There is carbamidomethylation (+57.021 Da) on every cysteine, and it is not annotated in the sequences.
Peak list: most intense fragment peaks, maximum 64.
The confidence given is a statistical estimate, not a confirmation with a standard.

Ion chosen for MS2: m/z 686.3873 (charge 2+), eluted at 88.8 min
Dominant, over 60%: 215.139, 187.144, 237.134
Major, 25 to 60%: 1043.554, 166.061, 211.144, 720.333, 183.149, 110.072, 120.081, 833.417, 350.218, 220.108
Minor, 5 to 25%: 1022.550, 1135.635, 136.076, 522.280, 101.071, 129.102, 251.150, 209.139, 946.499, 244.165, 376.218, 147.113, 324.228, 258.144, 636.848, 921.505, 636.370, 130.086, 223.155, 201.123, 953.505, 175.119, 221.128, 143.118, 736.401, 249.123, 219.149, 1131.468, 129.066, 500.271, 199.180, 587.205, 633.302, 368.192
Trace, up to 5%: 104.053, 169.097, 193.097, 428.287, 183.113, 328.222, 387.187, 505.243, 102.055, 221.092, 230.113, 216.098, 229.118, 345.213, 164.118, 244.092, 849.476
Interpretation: VHLTGLDIFTQK
P(correct): 99%
Elemental formula: C63H102N16O18
Precursor error: +3.1 ppm
Backbone bonds with an ion: 8 of 11
From protein: Eukaryotic translation initiation factor 5A (LOC127361630, A0A8P4KCQ4)
Measured neutral mass: 1370.760 Da
Residues the ladder does not order: G5-D7, T10-Q11
Peak assignments: b2 = 237.134; imm. H = 110.072; imm. F = 120.081; b3 = 350.218; y9 = 1022.550; y10 = 1135.635; imm. Q = 101.071; y1-H2O = 129.102; a2 = 209.139; y3 = 376.218; y1 = 147.113; y2-NH3 = 258.144; y11^2 = 636.848; y8 = 921.505; y5 = 636.370; y1-NH3 = 130.086; b7 = 736.401; internal TGLD = 387.187; b8 = 849.476

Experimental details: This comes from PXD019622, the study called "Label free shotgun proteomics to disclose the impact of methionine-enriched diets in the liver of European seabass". The sample was prepared from Dicentrarchus labrax. The sample: material: liver; time: 85 days of feeding. Peptides were generated by digestion with trypsin. The measurements were made on Q Exactive.